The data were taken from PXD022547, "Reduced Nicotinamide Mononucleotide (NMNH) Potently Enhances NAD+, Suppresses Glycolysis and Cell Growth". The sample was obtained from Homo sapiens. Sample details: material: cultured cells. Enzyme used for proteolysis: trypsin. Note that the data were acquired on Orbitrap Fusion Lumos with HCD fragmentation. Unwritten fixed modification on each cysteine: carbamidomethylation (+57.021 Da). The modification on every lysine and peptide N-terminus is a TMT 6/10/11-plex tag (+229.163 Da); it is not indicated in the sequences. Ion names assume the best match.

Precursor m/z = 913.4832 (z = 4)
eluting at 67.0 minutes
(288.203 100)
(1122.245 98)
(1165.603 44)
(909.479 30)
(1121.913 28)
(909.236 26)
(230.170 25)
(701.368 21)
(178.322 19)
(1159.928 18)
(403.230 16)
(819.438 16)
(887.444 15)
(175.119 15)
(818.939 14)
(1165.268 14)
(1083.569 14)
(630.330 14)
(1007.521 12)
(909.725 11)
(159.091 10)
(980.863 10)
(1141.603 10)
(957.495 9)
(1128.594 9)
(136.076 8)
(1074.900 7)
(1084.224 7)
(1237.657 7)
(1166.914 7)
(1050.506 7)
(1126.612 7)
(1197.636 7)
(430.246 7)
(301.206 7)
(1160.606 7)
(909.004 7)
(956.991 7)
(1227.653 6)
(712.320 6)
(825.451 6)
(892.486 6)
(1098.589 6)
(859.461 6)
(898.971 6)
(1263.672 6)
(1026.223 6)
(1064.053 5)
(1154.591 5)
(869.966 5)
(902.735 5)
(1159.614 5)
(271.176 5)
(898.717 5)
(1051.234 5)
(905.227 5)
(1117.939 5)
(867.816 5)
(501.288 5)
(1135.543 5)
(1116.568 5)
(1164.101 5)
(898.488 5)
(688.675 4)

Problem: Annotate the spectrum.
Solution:
175.119 → y1 +R
288.203 → y2 +L
403.230 → y3 +D
1126.612 → y8
1197.636 → y9 +A
819.438 → y13^2+
869.966 → y14^2+ +T
867.816 → y19^3+
301.206 → b1 +A
430.246 → b2 +E
501.288 → b3 +A
630.330 → b4 +E
701.368 → b5 +A
887.444 → b6 +W
1050.506 → b7 +Y
818.939 → b10^2+ +QTK
892.486 → b11^2+ +F
956.991 → b12^2+ +E
1007.521 → b13^2+ +T
1064.053 → b14^2+ +L
1227.653 → b17^2+ +QAQ
1026.223 → b21^3+
1083.569 → b23^3+ +GD
1121.913 → b24^3+ +D
1159.614 → b25^3+ +L
271.176 → y2-NH3
1154.591 → b16-H2O^2+
909.236 → prec-NH3^4+
136.076 → immonium Y
159.091 → immonium W
230.170 → cleaved tag
909.479 → prec-NH3^4+ isotope
909.725 → prec-NH3^4+ 2nd isotope
957.495 → b12^2+ isotope
1122.245 → b24^3+ isotope

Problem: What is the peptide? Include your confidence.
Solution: AEAEAWYQTKFETLQAQAGKHGDDLR - 0.99

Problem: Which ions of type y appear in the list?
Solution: y1, y2, y3, y8, y9, y13, y14 and y19.